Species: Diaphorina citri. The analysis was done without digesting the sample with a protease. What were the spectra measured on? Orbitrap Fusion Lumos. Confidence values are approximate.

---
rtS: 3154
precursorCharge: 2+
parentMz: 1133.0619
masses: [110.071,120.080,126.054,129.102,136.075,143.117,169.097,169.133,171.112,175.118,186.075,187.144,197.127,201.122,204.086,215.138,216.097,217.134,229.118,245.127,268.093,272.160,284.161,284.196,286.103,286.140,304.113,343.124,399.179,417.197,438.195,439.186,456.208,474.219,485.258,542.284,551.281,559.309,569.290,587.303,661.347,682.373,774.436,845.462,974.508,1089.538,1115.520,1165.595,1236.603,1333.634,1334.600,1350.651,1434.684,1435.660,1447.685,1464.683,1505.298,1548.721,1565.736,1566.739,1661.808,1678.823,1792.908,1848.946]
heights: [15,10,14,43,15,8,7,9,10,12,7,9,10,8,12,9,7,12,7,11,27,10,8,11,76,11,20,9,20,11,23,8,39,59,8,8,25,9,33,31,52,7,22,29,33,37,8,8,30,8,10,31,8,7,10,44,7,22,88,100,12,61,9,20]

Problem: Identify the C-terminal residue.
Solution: The residue is leucine or isoleucine (L/I).

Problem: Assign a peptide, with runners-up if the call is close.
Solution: DSTIGIITNNFDEALRMQNI
Confidence: high

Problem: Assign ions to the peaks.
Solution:
m/z 1566.739: y13 isotope
m/z 1565.736: y13
m/z 286.103: b3-H2O
m/z 1678.823: y14
m/z 474.219: b5
m/z 661.347: y5
m/z 1464.683: y12
m/z 456.208: b5-H2O
m/z 1089.538: y9
m/z 974.508: y8
m/z 569.290: b6-H2O
m/z 1350.651: y11
m/z 587.303: b6
m/z 1236.603: y10
m/z 845.462: y7
m/z 1548.721: y13-NH3
m/z 774.436: y6
m/z 304.113: b3
m/z 1848.946: y16
m/z 1661.808: y14-NH3
m/z 284.196: internal IGI
m/z 417.197: b4
m/z 272.160: internal TIG
m/z 197.127: internal TI-H2O
m/z 171.112: internal IG
m/z 120.080: imm. F
m/z 559.309: a6
m/z 187.144: internal TI-CO
m/z 215.138: internal TI
m/z 1333.634: y11-NH3
m/z 143.117: internal IG-CO
m/z 229.118: y2-NH3
m/z 682.373: b7-H2O
m/z 216.097: internal TN

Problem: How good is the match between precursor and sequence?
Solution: Theory gives m/z 1133.0626; the error is then -0.6 ppm.

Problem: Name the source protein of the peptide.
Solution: Zinc finger CCCH domain-containing protein 11A-like (LOC103506837, A0A1S3CWW9), residues 110 to 129.

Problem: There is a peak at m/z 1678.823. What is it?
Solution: The ion y14 accounts for m/z 1678.823: the last 14 residues (ITNNFDEALRMQNI), charge 1+.

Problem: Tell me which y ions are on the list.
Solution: y5, y6, y7, y8, y9, y10, y11, y12, y13, y14 and y16.